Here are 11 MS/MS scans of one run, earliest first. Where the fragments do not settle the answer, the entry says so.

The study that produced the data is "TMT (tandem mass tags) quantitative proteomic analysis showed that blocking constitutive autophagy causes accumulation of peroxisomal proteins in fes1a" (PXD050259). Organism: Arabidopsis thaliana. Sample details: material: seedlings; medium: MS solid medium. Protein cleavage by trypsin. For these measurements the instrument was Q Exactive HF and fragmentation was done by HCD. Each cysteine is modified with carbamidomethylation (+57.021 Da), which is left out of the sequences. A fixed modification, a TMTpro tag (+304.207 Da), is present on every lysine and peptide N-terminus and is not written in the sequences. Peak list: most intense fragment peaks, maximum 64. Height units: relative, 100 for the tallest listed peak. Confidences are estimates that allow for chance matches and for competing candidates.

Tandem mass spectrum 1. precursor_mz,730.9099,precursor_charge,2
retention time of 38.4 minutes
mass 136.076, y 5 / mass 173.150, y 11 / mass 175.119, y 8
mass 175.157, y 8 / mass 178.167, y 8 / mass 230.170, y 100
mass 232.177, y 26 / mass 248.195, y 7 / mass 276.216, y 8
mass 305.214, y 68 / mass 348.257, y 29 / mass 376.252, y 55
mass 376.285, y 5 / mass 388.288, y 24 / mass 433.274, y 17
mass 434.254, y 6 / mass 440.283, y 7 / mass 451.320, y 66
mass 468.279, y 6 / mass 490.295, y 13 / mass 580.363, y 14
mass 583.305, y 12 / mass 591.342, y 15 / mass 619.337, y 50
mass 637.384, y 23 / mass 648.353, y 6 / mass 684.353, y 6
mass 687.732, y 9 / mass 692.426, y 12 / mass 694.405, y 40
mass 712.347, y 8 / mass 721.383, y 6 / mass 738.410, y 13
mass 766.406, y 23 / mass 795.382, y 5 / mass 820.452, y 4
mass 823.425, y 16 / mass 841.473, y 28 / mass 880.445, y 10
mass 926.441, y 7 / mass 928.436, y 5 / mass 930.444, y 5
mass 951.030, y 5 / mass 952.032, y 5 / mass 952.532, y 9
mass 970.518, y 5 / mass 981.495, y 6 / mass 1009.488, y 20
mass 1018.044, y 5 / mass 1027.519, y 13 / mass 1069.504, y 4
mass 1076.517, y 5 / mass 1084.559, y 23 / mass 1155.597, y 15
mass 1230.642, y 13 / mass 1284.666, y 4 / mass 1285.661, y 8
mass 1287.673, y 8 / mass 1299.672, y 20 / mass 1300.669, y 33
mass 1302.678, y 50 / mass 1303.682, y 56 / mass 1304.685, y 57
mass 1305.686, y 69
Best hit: AGGEFGGEK picked at isotope +1 (prob. 99%)
Theoretical neutral mass: 1458.7964 Da | Stretches of unproven order: none
Marked peaks: intact tag = 305.21; a1 = 348.26; b1 = 376.25; b2 = 433.27; y1 = 451.32; b3 = 490.30; y2 = 580.36; a4 = 591.34; b4 = 619.34; y3 = 637.38; y4 = 694.41; a5 = 738.41; b5 = 766.41; b6 = 823.43; y5 = 841.47; b7 = 880.45; y6 = 970.52; a8 = 981.50; b8 = 1009.49; y8 = 1084.56

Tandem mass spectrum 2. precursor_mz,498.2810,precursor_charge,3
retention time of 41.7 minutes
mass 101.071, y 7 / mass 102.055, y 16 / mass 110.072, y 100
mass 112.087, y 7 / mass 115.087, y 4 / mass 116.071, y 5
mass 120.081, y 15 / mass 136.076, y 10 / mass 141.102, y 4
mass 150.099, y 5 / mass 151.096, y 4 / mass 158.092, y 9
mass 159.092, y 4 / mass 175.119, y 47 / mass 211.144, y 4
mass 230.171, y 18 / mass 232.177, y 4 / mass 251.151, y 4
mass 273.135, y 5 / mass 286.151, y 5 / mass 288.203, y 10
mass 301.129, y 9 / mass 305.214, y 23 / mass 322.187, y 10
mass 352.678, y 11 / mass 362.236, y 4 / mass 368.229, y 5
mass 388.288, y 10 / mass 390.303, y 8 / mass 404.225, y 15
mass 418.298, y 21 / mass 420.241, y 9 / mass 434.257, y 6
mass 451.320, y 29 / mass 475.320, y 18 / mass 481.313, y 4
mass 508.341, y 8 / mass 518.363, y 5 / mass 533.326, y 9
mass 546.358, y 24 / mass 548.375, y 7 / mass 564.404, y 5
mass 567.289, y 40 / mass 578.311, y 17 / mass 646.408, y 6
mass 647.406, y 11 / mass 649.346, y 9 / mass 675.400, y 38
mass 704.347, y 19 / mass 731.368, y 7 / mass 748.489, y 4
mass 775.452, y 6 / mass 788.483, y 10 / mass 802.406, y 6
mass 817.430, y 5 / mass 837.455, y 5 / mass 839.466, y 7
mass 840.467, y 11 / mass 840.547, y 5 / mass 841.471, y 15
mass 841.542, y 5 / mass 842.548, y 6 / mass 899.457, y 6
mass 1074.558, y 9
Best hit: IGAELHYTQR picked at isotope +1 (prob. 99%)
Theoretical neutral mass: 1490.8166 Da | Stretches of unproven order: T8-Q9
Marked peaks: imm. Q = 101.07; imm. E = 102.06; imm. H = 110.07; imm. R-NH3 = 112.09; imm. Y = 136.08; y1-NH3 = 158.09; y1 = 175.12; internal-LH = 251.15; internal-HY-CO = 273.14; y2-NH3 = 286.15; internal-HY = 301.13; intact tag = 305.21; y5^2+ = 352.68; a1 = 390.30; y3 = 404.23; b1 = 418.30; b2 = 475.32; a3 = 518.36; b3 = 546.36; y4 = 567.29; a4 = 647.41; b4 = 675.40; y5 = 704.35; b5 = 788.48; y6 = 817.43

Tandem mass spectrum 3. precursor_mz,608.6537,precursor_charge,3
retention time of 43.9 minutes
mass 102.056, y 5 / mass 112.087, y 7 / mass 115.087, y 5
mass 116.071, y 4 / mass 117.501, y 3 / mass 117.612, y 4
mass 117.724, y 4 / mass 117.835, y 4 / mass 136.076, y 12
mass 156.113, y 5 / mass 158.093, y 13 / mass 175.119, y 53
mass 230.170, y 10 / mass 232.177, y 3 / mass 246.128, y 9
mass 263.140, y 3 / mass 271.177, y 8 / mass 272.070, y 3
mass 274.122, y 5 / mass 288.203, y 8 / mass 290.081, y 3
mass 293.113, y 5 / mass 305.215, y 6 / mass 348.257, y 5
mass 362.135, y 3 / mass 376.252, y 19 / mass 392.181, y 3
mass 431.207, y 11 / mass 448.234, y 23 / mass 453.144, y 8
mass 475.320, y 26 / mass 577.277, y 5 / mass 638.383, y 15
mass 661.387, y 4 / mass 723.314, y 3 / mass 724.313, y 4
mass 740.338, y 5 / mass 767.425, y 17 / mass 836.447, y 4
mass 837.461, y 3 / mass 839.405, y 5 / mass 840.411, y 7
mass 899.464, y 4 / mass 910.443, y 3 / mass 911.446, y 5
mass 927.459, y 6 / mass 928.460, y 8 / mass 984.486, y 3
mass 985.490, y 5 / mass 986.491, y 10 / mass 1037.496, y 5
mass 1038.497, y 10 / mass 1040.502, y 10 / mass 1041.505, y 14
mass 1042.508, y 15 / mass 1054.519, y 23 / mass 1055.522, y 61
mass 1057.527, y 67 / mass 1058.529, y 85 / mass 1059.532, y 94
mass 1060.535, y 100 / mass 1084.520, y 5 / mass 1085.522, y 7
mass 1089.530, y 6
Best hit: not identified

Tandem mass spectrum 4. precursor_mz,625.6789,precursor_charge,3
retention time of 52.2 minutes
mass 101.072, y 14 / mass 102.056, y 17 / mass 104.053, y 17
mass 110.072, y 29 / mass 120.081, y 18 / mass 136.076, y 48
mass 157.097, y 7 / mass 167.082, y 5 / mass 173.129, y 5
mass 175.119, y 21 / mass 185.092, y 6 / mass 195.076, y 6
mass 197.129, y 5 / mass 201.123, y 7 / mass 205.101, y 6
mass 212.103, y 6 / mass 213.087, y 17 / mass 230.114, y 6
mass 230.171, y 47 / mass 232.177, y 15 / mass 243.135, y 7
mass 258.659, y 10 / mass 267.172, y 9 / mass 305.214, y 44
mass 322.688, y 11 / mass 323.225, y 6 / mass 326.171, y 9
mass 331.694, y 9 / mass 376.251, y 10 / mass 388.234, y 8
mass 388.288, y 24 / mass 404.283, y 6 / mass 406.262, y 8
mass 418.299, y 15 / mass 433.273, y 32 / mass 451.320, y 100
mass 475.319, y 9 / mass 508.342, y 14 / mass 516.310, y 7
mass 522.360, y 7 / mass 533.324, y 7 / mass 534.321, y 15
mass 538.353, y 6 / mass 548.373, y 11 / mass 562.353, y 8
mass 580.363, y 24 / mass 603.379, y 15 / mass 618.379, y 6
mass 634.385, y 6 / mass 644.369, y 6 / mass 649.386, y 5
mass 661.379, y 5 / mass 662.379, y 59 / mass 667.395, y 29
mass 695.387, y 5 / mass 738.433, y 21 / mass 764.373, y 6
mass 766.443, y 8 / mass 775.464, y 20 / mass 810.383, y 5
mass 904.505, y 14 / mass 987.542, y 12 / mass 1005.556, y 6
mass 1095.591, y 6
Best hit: QTQLETMASEK picked at isotope +1 (prob. 99%)
Theoretical neutral mass: 1873.0112 Da | Stretches of unproven order: none
Marked peaks: imm. Q = 101.07; imm. E = 102.06; imm. M = 104.05; internal-TQ-H2O = 212.10; internal-TQ = 230.11; internal-LE = 243.14; intact tag = 305.21; b1 = 433.27; y1 = 451.32; b2-H2O = 516.31; b2 = 534.32; y2-H2O = 562.35; y2 = 580.36; a3 = 634.39; b3-H2O = 644.37; y3-H2O = 649.39; b3 = 662.38; y3 = 667.40; y4 = 738.43; b4 = 775.46; b5 = 904.51; b6-H2O = 987.54; b6 = 1005.56

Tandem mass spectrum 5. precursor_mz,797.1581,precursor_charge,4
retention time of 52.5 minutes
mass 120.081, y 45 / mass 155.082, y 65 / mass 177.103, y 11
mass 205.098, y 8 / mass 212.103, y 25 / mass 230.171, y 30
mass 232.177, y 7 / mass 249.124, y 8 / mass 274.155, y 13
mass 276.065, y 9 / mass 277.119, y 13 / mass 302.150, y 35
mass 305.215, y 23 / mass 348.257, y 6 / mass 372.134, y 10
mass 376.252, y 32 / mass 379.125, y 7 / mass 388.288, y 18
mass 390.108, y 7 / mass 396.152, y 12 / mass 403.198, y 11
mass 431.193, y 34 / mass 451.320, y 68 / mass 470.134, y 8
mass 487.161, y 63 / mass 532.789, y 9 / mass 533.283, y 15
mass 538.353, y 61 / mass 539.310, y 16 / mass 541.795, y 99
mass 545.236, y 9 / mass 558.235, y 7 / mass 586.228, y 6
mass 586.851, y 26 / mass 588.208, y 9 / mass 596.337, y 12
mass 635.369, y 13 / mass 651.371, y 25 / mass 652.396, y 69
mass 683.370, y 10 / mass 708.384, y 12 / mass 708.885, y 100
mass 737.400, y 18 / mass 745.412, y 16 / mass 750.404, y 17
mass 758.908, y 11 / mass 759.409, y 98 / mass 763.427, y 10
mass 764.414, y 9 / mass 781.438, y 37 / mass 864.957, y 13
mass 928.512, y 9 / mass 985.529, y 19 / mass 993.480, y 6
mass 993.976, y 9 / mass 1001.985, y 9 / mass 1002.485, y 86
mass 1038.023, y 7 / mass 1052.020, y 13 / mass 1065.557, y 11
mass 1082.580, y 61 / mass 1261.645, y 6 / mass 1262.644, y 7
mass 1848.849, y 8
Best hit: AYGSGKEDTPNCDVPGFENSK picked at isotope +1 (prob. 99%)
Theoretical neutral mass: 3183.5964 Da | Stretches of unproven order: G5-K6, P10-N11, C12-D13
Marked peaks: imm. F = 120.08; internal-PG = 155.08; internal-GF-CO = 177.10; internal-GF = 205.10; internal-PN = 212.10; internal-FE-CO = 249.12; internal-CD = 276.07; internal-FE = 277.12; internal-PGF = 302.15; intact tag = 305.22; a1 = 348.26; internal-PNC = 372.13; b1 = 376.25; internal-NCD = 390.11; internal-PGFE = 431.19; y1 = 451.32; internal-PNCD = 487.16; y7-H2O^2+ = 532.79; y7-NH3^2+ = 533.28; y2 = 538.35; b2 = 539.31; y7^2+ = 541.80; internal-PGFEN = 545.24; internal-PNCDV = 586.23; b6^2+ = 586.85; b3 = 596.34; y3-NH3 = 635.37; b7^2+ = 651.37; y3 = 652.40; b4 = 683.37; b8^2+ = 708.89; b9-H2O^2+ = 750.40; b9^2+ = 759.41; y4-H2O = 763.43; y4-NH3 = 764.41; y4 = 781.44; b11^2+ = 864.96; y5 = 928.51; y6 = 985.53; b13-H2O^2+ = 993.48; b13-NH3^2+ = 993.98; b13^2+ = 1002.49; b14^2+ = 1052.02; y7-NH3 = 1065.56; y7 = 1082.58

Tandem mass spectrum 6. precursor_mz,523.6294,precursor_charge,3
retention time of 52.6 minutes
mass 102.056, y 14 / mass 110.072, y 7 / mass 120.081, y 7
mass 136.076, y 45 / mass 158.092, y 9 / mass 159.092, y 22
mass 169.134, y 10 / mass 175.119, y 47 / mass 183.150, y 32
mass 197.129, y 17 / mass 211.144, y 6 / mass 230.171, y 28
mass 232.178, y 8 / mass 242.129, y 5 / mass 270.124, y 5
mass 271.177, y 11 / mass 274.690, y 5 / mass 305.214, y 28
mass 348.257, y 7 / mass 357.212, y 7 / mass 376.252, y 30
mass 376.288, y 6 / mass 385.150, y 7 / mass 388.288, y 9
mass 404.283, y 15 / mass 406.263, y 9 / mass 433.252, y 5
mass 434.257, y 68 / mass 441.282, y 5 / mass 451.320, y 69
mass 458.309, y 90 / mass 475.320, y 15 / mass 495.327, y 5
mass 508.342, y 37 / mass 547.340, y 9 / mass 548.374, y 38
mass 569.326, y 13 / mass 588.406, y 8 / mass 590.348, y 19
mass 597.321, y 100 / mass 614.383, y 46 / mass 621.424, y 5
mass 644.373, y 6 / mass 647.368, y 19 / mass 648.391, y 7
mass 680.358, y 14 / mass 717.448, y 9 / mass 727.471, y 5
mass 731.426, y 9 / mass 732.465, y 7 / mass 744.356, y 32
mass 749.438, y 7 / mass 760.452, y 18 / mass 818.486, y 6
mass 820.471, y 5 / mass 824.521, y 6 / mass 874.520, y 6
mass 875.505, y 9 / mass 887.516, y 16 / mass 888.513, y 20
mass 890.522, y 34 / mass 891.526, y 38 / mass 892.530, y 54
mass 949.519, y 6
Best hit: EYM[Oxidation]PLYK picked at isotope +1 (prob. 99%)
Theoretical neutral mass: 1566.8613 Da | Stretches of unproven order: none
Marked peaks: imm. E = 102.06; imm. Y = 136.08; intact tag = 305.21; a1 = 406.26; b1 = 434.26; y1 = 451.32; a2 = 569.33; b2 = 597.32; y2 = 614.38; b3-CH4SO = 680.36; y3 = 727.47; b3 = 744.36; y4 = 824.52

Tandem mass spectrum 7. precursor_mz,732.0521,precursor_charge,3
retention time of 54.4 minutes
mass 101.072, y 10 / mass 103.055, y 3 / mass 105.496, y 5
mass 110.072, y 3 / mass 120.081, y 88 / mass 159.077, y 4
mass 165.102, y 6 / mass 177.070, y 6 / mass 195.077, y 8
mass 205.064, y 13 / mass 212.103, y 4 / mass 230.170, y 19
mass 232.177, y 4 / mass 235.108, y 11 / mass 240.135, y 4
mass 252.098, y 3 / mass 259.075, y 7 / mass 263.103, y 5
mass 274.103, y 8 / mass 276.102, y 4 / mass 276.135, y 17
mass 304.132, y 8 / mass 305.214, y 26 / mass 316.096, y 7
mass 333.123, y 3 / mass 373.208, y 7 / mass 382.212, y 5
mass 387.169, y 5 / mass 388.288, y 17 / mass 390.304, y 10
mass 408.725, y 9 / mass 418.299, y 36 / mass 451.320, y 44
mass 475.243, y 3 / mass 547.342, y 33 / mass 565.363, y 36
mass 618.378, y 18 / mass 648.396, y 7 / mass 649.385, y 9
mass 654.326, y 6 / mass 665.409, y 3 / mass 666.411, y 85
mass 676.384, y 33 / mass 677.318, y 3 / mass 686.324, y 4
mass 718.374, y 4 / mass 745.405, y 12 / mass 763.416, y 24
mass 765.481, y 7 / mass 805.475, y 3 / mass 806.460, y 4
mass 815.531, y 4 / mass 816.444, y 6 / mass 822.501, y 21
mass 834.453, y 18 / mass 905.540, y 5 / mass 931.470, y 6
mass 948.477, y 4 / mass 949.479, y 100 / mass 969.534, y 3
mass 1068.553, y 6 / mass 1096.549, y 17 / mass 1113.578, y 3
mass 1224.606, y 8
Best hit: IEESADFQM[Oxidation]GVTNK picked at isotope +1 (prob. 99%)
Theoretical neutral mass: 2192.1280 Da | Stretches of unproven order: none
Marked peaks: imm. Q = 101.07; imm. F = 120.08; internal-SA = 159.08; internal-M[Oxidation]G-CO = 177.07; internal-M[Oxidation]G = 205.06; internal-DF-CO = 235.11; internal-DF = 263.10; internal-SAD = 274.10; internal-QM[Oxidation] = 276.10; internal-FQ = 276.14; internal-M[Oxidation]GV = 304.13; intact tag = 305.21; internal-QM[Oxidation]G = 333.12; a1 = 390.30; b1 = 418.30; y1 = 451.32; b2 = 547.34; y2 = 565.36; a3 = 648.40; y3-NH3 = 649.39; y3 = 666.41; b3 = 676.38; b4-H2O = 745.41; b4 = 763.42; y4 = 765.48; y5-NH3 = 805.48; a5 = 806.46; b5-H2O = 816.44; y5 = 822.50; b5 = 834.45; y6-CH4SO = 905.54; b6-H2O = 931.47; b6 = 949.48; y6 = 969.53; a7 = 1068.55; b7 = 1096.55; b8 = 1224.61

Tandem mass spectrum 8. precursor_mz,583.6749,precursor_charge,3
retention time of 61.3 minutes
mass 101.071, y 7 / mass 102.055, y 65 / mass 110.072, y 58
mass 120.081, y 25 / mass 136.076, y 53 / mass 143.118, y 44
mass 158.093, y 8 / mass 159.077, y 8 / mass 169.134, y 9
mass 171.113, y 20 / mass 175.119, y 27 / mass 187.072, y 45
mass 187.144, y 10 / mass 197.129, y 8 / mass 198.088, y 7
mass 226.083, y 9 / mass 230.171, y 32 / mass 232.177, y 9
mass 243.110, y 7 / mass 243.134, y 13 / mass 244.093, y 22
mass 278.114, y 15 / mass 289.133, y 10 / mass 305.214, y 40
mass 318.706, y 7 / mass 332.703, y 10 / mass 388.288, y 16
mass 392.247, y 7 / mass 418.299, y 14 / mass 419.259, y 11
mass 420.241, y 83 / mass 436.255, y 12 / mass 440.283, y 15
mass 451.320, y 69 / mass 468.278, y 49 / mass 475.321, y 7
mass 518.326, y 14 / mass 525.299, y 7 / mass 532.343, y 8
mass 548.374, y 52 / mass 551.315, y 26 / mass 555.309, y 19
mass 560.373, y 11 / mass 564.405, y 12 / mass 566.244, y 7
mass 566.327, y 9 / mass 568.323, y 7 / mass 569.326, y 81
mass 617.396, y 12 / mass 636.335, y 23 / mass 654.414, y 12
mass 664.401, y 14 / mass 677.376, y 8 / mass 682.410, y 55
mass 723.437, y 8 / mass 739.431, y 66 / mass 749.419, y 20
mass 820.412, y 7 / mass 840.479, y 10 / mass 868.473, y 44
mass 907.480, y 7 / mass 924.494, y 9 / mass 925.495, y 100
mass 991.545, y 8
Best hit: MAEILEAHPK picked at isotope +2 (prob. 99%)
Theoretical neutral mass: 1745.9995 Da | Stretches of unproven order: A2-E3, L5-E6, A7-H8
Marked peaks: imm. E = 102.06; imm. H = 110.07; intact tag = 305.21; b1 = 436.26; y1 = 451.32; y2 = 548.37; b3 = 636.34; b4 = 749.42; b6 = 991.55

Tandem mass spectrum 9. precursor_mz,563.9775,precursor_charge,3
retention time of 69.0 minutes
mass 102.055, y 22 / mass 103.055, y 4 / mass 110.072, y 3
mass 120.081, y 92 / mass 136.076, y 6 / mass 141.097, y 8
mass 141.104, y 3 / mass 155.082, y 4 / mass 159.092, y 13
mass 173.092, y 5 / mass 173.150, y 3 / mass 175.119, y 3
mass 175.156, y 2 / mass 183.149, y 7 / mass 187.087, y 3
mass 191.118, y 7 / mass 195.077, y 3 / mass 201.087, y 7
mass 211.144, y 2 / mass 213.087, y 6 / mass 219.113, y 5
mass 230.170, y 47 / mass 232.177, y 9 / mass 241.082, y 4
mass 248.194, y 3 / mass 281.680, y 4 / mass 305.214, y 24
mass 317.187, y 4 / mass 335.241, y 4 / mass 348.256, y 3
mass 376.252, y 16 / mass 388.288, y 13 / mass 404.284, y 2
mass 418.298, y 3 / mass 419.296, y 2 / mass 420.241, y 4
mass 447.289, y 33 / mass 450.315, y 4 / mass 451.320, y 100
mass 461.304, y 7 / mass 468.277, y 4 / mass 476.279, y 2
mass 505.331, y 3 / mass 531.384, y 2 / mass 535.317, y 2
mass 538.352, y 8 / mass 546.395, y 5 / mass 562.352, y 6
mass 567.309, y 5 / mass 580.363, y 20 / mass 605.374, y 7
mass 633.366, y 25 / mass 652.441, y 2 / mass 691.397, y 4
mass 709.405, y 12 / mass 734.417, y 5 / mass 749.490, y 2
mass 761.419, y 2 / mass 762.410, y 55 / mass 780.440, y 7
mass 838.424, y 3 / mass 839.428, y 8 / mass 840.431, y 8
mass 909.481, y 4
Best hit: AAWEFAEEK picked at isotope +1 (prob. 99%)
Theoretical neutral mass: 1687.9067 Da | Stretches of unproven order: none
Marked peaks: imm. E = 102.06; imm. F = 120.08; imm. W = 159.09; internal-AE-CO = 173.09; internal-FA-CO = 191.12; internal-AE = 201.09; internal-FA = 219.11; y2-H2O^2+ = 281.68; intact tag = 305.21; a1 = 348.26; b1 = 376.25; a2 = 419.30; b2 = 447.29; y1 = 451.32; y2-H2O = 562.35; y2 = 580.36; a3 = 605.37; b3 = 633.37; y3-H2O = 691.40; y3 = 709.41; a4 = 734.42; b4 = 762.41; y4 = 780.44; b5 = 909.48

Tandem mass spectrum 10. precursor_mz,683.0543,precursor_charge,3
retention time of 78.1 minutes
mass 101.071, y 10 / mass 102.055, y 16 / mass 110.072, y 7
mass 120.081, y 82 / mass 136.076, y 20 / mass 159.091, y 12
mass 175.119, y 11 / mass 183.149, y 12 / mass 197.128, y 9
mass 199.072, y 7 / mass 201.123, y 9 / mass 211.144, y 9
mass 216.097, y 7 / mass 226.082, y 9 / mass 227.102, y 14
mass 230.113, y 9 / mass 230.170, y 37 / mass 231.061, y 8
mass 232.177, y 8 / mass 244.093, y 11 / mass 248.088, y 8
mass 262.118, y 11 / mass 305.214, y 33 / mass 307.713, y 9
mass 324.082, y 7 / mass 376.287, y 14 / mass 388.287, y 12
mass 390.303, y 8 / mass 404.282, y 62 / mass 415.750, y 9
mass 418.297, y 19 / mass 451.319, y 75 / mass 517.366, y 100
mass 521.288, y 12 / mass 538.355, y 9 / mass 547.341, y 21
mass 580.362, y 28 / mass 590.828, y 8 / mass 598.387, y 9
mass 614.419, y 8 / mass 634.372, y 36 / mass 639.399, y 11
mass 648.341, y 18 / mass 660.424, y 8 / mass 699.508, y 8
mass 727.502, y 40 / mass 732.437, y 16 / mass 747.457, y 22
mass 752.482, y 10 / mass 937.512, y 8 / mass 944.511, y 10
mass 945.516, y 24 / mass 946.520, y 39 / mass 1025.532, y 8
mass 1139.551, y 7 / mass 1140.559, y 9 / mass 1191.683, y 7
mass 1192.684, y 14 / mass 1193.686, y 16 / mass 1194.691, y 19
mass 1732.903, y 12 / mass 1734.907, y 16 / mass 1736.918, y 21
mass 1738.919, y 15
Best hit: LEIQAIADDITSK + a sodium ion in place of a proton (+21.982 Da) (site open) (prob. 40%)
Marked peaks: imm. Q = 101.07; imm. E = 102.06; intact tag = 305.21; a1 = 390.30; b1 = 418.30; y1 = 451.32; y2 = 538.36; b2 = 547.34; y3 = 639.40; b3 = 660.42; y4 = 752.48

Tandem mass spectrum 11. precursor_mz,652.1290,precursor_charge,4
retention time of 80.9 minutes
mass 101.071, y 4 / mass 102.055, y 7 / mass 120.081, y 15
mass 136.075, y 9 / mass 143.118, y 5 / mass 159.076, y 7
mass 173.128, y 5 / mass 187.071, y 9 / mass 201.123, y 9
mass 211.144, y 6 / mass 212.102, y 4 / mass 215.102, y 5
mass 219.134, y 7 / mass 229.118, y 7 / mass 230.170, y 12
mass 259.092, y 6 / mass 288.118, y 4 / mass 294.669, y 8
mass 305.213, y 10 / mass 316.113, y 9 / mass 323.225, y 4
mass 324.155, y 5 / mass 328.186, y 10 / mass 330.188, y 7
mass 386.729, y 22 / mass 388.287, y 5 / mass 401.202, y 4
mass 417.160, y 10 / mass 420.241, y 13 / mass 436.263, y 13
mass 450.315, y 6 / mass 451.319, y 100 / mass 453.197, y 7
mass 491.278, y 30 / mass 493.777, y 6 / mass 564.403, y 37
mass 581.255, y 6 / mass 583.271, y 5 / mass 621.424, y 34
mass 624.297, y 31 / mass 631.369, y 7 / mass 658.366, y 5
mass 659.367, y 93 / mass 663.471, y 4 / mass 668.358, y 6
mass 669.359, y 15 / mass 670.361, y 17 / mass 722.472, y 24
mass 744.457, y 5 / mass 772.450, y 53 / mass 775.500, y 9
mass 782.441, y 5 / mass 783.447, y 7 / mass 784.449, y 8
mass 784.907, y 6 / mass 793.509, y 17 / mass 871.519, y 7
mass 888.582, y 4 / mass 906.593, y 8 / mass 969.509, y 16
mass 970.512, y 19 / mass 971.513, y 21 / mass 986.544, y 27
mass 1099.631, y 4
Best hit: DAPALVDLATGQ[Deamidated]EILATGIK (prob. 65%); alternatively DAPALVDLATGQEILATGIK picked at isotope +1 (prob. 25%)
The extra dalton could be deamidation or an isotope peak.
Marked peaks (best match): imm. E = 102.06; internal-TG = 159.08; internal-GQ[Deamidated] = 187.07; internal-DL-CO = 201.12; internal-VD = 215.10; internal-DL = 229.12; internal-Q[Deamidated]E = 259.09; internal-TGQ[Deamidated] = 288.12; intact tag = 305.21; internal-GQ[Deamidated]E = 316.11; internal-LVD = 328.19; internal-DLAT = 401.20; internal-TGQ[Deamidated]E = 417.16; b1 = 420.24; y1 = 451.32; b2 = 491.28; y2 = 564.40; y3 = 621.42; a4 = 631.37; b4 = 659.37; y4 = 722.47; a5 = 744.46; b5 = 772.45; y5-H2O = 775.50; y5 = 793.51; b6 = 871.52; y6-H2O = 888.58; y6 = 906.59; b7 = 986.54; b8 = 1099.63